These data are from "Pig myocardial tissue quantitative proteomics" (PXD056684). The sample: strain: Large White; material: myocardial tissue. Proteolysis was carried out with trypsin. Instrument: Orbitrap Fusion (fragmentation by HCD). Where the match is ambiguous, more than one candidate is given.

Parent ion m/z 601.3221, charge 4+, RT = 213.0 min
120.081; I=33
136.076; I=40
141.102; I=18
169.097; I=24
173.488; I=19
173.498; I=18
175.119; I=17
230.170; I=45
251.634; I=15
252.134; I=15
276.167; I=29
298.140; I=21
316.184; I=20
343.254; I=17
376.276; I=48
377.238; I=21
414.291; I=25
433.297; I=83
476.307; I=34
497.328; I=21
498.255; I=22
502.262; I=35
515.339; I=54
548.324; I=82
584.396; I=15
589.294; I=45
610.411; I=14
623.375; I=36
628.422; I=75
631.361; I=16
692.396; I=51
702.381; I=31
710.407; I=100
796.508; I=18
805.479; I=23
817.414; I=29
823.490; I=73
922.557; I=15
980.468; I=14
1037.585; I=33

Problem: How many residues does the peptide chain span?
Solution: A total of 20 residues.

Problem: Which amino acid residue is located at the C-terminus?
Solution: R = arginine.

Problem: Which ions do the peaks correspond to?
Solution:
136.08: immonium Y
175.12: y1
230.17: cleaved tag
251.63: y4^2+
276.17: y2
298.14: internal-PAE
343.25: b1
414.29: b2
497.33: b3-H2O
498.26: internal-PATLD
502.26: y4
515.34: b3
589.29: y5
610.41: b4-H2O
628.42: b4
702.38: y6
796.51: b6
980.47: y8

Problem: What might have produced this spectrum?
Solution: [TMT6plex]-LATLPATLDPAEYDISPETR [99%]

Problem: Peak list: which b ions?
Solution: b1, b2, b3, b4 and b6.

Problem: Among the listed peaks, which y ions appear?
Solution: y1, y2, y4, y5, y6 and y8.

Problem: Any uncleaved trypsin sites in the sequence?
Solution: No missed sites.

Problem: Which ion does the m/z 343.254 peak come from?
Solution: m/z 343.254 is identified as b1, representing the first residue (L), charge 1+.